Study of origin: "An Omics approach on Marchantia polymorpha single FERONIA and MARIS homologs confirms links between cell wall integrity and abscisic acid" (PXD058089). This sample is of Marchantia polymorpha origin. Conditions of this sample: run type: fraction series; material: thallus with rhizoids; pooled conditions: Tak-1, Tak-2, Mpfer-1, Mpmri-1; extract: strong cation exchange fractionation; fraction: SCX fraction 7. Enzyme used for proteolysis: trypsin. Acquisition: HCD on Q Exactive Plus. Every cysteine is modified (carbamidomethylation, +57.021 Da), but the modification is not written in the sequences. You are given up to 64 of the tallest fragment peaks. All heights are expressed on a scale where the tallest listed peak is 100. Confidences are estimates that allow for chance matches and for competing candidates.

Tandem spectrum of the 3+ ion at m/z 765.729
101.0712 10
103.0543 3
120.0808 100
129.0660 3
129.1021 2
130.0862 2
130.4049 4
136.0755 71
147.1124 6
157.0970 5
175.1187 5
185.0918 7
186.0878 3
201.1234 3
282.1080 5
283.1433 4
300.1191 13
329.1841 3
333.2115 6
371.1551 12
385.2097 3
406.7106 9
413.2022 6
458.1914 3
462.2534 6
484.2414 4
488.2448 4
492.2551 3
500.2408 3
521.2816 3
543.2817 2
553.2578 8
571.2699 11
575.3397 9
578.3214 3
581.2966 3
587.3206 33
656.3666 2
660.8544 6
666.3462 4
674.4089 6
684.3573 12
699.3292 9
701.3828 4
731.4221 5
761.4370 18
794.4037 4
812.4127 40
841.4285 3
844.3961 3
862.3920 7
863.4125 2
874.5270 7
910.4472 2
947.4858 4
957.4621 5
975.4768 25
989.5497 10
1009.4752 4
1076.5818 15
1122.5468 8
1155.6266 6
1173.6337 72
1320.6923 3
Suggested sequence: IPSGESIQYFPSDLSVLESVK
P(correct): 0.98
PTMs: none
Formula: C104H163N23O35
Calculated mass: 2294.1682 Da
Share of listed intensity explained: 86%
Backbone bonds with an ion: 15 of 20
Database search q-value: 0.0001
From protein: Adenylosuccinate synthetase, chloroplastic (PURA, A0A176VFQ6)
Precursor neutral mass: 2294.165 Da
Peak assignments: 120.0808 is imm(F) | 1173.6337 is y11 | 136.0755 is imm(Y) | 812.4127 is b8 | 587.3206 is y11^2 | 975.4768 is b9 | 761.4370 is y7 | 1076.5818 is y10 | 300.1191 is internal PSD | 684.3573 is b7 | 371.1551 is internal PSGE | 571.2699 is b6 | 101.0712 is imm(Q) | 989.5497 is y9 | 575.3397 is y5 | 553.2578 is b6-H2O | 1122.5468 is b10 | 874.5270 is y8 | 185.0918 is internal PS | 462.2534 is y4 | 660.8544 is y12^2 | 1155.6266 is y11-H2O | 674.4089 is y6 | 333.2115 is y3 | 147.1124 is y1 | 413.2022 is internal PSDL | 282.1080 is internal PSD-H2O | 957.4621 is b9-H2O | 157.0970 is internal PS-CO | 666.3462 is b7-H2O | 947.4858 is a9 | 794.4037 is b8-H2O | 484.2414 is b5 | 1320.6923 is y12 | 201.1234 is internal SI | 578.3214 is y11-H2O^2 | 329.1841 is internal SIQ | 130.0862 is y1-NH3 | 129.1021 is y1-H2O